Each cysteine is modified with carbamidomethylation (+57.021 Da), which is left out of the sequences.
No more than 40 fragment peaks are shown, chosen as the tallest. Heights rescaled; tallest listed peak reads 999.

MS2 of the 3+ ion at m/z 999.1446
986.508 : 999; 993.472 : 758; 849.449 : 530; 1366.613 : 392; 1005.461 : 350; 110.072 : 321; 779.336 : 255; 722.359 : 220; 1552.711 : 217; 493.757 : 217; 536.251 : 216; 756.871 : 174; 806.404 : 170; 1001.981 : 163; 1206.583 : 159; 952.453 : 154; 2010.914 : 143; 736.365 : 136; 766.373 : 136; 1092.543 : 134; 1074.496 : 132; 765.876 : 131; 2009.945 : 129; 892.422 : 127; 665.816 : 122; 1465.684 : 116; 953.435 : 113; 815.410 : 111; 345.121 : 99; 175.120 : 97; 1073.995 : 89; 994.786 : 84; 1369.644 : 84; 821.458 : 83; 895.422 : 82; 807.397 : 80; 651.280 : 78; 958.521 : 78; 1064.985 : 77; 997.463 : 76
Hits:
1. TRDYTVLHPSCLSVCNVTIQDTMER (confidence 99%)
Modified residues: only the fixed ones; Molecular formula: C124H203N37O43S3; Error: +4.1 ppm
Assigned peaks: 110.07 = H immonium | 175.12 = y1 | 493.76 = b8 2+ | 536.25 = b4 | 651.28 = y5 | 665.82 = b11 2+ | 722.36 = b12 2+ | 736.37 = b6 | 756.87 = b13-H2O 2+ | 765.88 = b13 2+ | 766.37 = b13 2+ isotope | 779.34 = y6 | 806.40 = b14-H2O 2+ | 815.41 = b14 2+ | 821.46 = a7 | 849.45 = b7 | 892.42 = y7 | 895.42 = b15 2+ | 952.45 = b16 2+ | 986.51 = b8 | 993.47 = y8 | 1001.98 = b17 2+ | 1005.46 = y17 2+ | 1064.99 = y18-H2O 2+ | 1074.00 = y18 2+ | 1074.50 = y18 2+ isotope | 1092.54 = y9 | 1206.58 = y10 | 1366.61 = y11 | 1369.64 = y23 2+ | 1465.68 = y12 | 1552.71 = y13

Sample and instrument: The sample derives from Homo sapiens. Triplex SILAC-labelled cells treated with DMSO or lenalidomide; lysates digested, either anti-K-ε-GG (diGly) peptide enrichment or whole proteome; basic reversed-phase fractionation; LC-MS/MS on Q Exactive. The sample: extract: whole proteome; method: triplex SILAC (light/medium/heavy), basic reversed-phase fractionation, Q Exactive; silac mix: light DMSO, medium lenalidomide 1 uM, heavy lenalidomide 10 uM; fraction: 12. Digested with trypsin. Fragmented using HCD.